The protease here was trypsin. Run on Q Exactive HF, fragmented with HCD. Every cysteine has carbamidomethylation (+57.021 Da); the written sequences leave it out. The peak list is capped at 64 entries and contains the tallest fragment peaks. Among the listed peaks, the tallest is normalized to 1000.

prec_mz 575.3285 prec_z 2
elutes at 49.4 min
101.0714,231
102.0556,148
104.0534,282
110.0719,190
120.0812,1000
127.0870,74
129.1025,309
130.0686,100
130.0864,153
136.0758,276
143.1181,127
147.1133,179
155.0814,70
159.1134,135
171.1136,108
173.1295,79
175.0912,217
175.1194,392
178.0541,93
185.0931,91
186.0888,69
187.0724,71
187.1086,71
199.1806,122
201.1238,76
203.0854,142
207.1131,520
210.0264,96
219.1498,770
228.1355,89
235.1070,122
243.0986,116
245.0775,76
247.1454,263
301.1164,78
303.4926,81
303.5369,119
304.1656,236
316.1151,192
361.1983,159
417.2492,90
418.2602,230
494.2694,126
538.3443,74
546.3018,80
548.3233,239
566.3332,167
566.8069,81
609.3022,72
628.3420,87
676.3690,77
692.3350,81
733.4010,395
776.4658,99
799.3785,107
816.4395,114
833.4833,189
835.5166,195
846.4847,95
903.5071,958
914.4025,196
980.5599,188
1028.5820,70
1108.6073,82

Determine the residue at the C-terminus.
Arginine, written R.

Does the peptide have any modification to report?
The answer is no.

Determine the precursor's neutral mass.
In daltons, 1148.642, from (m/z − 1.00728) × 2.

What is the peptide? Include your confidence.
{"FVGLGQPIYR": 0.99}

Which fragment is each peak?
Imm-Q (101.07), Imm-F (120.08), Imm-Y (136.08), int GL-CO (143.12), int GL (171.11), y1 (175.12), int GQ (186.09), a2 (219.15), int GLG (228.14), b2 (247.15), b3 (304.17), b4 (417.25), y4 (548.32), precursor-NH3(2+) (566.81), y5 (676.37), y6 (733.40), y7 (846.48), y8 (903.51)

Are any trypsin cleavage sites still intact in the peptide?
No missed sites.

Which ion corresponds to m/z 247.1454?
The peak at m/z 247.1454 is the ion b2, which here means the first 2 residues (FV), charge 1+.

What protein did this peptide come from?
tRNA (guanine-N(7)-)-methyltransferase (trmB, A0ABT6TLR1, Cohnella hashimotonis), residues 204 to 213.

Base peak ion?
Ion: Imm-F. m/z: 120.0812. Corresponds to the immonium ion of phenylalanine.